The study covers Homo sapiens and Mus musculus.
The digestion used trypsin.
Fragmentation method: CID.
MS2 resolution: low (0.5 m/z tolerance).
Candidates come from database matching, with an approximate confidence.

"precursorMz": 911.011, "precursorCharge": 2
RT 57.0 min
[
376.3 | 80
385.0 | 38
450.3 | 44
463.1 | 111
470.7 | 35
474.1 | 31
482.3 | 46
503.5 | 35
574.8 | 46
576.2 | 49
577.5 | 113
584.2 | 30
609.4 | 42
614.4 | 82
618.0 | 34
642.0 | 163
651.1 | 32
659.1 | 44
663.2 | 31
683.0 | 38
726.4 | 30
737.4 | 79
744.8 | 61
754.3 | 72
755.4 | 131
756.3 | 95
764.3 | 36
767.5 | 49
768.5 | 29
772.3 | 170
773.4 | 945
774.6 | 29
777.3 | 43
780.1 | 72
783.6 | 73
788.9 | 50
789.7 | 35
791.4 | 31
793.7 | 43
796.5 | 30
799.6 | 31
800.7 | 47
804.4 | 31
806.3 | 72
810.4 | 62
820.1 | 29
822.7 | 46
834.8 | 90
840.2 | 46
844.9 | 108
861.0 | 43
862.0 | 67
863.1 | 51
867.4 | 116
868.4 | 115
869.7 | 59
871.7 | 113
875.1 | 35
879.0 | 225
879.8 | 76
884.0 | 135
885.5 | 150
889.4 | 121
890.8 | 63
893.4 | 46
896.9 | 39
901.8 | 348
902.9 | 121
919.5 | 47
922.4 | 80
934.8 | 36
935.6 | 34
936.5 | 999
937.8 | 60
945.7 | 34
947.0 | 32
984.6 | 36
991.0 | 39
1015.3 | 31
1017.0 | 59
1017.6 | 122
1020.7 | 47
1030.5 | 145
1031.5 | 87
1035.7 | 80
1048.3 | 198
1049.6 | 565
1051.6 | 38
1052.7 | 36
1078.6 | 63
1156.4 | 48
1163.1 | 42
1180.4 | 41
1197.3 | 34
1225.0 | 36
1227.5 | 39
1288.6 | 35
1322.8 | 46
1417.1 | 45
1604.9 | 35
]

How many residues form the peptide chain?
Its length is 14 residues.

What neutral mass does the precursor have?
With 1.00728 as the proton mass, (m/z − 1.00728) × 2 = 1820.007 Da.

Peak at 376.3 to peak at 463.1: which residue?
The observed gap, 86.8, agrees with the residue mass of serine (S), 87.0.

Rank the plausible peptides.
LIGTNC[+57.0215]IIYPVNSK[+229.1629]
ID confidence: 99%

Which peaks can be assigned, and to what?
[(376.3, "y1"), (463.1, "y2"), (577.5, "y3"), (773.4, "y5"), (936.5, "y6"), (1049.6, "y7"), (1322.8, "y9"), (659.1, "b6"), (772.3, "b7"), (885.5, "b8"), (1048.3, "b9"), (919.5, "y6-NH3"), (482.3, "b5-NH3"), (754.3, "b7-H2O"), (867.4, "b8-H2O"), (1030.5, "b9-H2O"), (755.4, "b7-NH3 or y5-H2O"), (901.8, "precursor-H2O++"), (774.6, "y5 isotope")]

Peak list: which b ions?
b6, b7, b8 and b9.

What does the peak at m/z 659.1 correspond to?
The peak at m/z 659.1 belongs to b6, i.e. the first 6 residues (LIGTNC), charge 1+.

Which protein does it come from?
(E3-independent) E2 ubiquitin-conjugating enzyme (UBE2O, Q9C0C9, Homo sapiens), residues 177 to 190 (shared; other genes: 1).